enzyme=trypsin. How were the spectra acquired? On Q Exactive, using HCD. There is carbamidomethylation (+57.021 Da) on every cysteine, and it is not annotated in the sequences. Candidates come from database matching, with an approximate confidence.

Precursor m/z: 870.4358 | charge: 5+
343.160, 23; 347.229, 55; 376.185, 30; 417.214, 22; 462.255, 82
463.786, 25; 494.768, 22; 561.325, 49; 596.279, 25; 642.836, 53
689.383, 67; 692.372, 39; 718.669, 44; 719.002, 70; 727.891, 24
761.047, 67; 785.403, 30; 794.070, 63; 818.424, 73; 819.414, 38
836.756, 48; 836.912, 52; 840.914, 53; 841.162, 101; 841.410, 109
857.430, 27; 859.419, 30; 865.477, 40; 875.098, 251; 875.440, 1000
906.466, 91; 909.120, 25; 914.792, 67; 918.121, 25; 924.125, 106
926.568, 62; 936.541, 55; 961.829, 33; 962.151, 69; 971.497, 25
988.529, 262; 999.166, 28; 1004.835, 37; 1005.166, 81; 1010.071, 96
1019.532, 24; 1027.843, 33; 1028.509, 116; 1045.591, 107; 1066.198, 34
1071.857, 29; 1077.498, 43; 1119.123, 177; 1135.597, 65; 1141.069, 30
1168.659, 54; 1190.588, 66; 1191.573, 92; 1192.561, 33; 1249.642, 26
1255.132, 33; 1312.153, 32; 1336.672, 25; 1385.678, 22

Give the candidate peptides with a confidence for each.
1. EINHALLDLHQVADTNRDPQVQDFLESNFLGEQVDSIK, probability 99%

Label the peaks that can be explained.
- 875.440: y8
- 988.529: y9
- 875.098: b23^3
- 1028.509: b18^2
- 924.125: b24^3
- 906.466: b8
- 462.255: y4
- 1005.166: b26^3 M+1
- 818.424: y7
- 689.383: y6
- 761.047: b20^3
- 1135.597: y10
- 794.070: b21^3
- 347.229: y3
- 642.836: b11^2
- 561.325: y5
- 836.756: b22^3
- 692.372: b12^2
- 1004.835: b26^3
- 1312.153: b23^2
- 1141.069: b20^2
- 376.185: DFL internal
- 785.403: b14^2
- 1071.857: b28^3
- 857.430: y8-H2O
- 1249.642: y11
- 971.497: y9-NH3
- 1336.672: y12
- 727.891: b13^2
- 343.160: VQD internal
- 494.768: y9^2
- 1385.678: b24^2

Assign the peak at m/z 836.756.
m/z 836.756, ion b22^3, the first 22 residues (EINHALLDLHQVADTNRDPQVQ), charge 3+.

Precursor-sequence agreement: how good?
Calculated m/z: 870.4354; error: +0.4 ppm.